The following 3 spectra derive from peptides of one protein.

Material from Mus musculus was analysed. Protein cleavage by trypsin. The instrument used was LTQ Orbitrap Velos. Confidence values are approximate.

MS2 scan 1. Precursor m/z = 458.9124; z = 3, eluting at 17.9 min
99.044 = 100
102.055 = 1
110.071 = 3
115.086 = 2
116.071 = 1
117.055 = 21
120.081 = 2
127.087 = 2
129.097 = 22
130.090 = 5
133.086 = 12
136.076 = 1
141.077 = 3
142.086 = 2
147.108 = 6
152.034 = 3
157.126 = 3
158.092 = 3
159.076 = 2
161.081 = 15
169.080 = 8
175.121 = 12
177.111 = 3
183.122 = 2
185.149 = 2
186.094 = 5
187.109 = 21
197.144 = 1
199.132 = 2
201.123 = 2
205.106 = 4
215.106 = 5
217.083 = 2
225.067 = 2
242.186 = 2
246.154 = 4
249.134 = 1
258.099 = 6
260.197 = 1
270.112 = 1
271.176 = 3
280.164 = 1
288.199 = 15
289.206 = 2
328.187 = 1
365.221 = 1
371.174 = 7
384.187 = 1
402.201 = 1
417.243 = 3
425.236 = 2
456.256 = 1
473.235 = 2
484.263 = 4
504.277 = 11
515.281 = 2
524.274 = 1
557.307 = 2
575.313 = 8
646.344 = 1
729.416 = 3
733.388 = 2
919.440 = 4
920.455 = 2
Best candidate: DVLKGESAASEIR (99%)
Annotation: 102.055 E immonium | 158.092 y1-NH3 | 175.121 y1 | 187.109 a2 | 215.106 b2 | 271.176 y2-NH3 | 288.199 y2 | 328.187 b3 | 402.201 KGES internal | 417.243 y3 | 504.277 y4 | 524.274 y10(2+) | 557.307 y5-H2O | 575.313 y5 | 646.344 y6 | 733.388 y7 | 919.440 y9

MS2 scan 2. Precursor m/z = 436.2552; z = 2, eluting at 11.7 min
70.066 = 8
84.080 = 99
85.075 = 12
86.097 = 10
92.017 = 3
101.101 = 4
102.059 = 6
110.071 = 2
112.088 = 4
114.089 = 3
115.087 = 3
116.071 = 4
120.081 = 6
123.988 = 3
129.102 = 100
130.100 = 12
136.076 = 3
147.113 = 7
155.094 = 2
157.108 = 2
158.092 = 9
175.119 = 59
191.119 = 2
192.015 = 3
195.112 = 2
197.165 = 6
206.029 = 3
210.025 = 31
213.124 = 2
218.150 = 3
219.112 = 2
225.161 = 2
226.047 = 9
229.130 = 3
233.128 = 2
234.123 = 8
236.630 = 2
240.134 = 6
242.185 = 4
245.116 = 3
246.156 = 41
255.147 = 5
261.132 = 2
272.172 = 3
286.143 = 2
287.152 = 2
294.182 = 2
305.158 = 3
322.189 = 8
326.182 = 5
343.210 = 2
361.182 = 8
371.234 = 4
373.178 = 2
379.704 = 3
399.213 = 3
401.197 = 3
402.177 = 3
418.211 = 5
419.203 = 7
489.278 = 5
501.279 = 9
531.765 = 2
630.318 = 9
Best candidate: LKESAPAR (99%)
Annotation: 70.066 P immonium | 84.080 K-NH3 immonium | 86.097 L/I immonium | 112.088 R-NH3 immonium | 157.108 y1-H2O | 158.092 y1-NH3 | 175.119 y1 | 225.161 b2-NH3 | 229.130 y2-NH3 | 240.134 APA internal | 242.185 b2 | 246.156 y2 | 326.182 y3-NH3 | 343.210 y3 | 371.234 b3 | 379.704 y7(2+) | 501.279 y5 | 630.318 y6

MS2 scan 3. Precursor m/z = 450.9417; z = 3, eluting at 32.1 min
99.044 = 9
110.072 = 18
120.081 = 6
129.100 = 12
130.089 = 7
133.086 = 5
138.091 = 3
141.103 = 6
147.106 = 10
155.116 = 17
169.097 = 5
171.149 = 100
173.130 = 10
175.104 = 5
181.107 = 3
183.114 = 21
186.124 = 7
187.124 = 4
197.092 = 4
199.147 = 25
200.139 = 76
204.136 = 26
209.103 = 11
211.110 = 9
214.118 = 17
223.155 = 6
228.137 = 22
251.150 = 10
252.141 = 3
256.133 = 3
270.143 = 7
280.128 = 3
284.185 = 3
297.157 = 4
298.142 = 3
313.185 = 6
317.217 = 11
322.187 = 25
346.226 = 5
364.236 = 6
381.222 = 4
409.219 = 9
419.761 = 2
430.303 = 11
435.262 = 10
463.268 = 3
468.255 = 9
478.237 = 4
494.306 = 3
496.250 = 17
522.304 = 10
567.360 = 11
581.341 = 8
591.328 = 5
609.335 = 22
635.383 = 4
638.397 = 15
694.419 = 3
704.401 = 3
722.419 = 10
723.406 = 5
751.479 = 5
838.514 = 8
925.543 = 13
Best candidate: VVNLSSIAHLIGK (99%)
Annotation: 110.072 H immonium | 130.089 y1-NH3 | 171.149 a2 | 186.124 y2-H2O | 199.147 b2 | 204.136 y2 | 284.185 y5(2+) | 313.185 b3 | 317.217 y3 | 322.187 IAH internal | 364.236 HLI internal | 409.219 SIAH internal | 419.761 y8(2+) | 430.303 y4 | 463.268 y9(2+) | 567.360 y5 | 638.397 y6 | 751.479 y7 | 838.514 y8 | 925.543 y9

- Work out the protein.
  Retinol dehydrogenase 12 (Rdh12, Q8BYK4).

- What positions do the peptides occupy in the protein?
  DVLKGESAASEIR (72-84), LKESAPAR (162-169), VVNLSSIAHLIGK (170-182).

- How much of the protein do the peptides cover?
  11%, that is 34 of 316 residues.